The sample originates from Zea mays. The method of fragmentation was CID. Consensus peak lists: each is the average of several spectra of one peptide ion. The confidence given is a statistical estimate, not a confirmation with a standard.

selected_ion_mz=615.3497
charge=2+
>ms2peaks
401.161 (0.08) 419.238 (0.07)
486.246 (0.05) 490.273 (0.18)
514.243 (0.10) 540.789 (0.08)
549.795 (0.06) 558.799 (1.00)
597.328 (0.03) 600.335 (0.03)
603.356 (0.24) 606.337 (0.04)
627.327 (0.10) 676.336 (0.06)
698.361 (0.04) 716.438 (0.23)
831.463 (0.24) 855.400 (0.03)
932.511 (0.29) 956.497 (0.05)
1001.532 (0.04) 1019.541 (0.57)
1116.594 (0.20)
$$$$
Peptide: IPSTDLLAMLR (confidence 0.99)
Formula: C54H96N14O16S | Intensity explained: 92% | Cleavages seen: 8 of 10 | Order taken from the database: M9-R11
Peak identities:
* 401.161 = int. PSTD
* 419.238 = y3
* 486.246 = a5
* 490.273 = y4
* 514.243 = b5
* 549.795 = y10-H2O^2+
* 558.799 = y10^2+
* 603.356 = y5
* 606.337 = p-H2O^2+
* 627.327 = b6
* 716.438 = y6
* 831.463 = y7
* 932.511 = y8
* 1001.532 = y9-H2O
* 1019.541 = y9
* 1116.594 = y10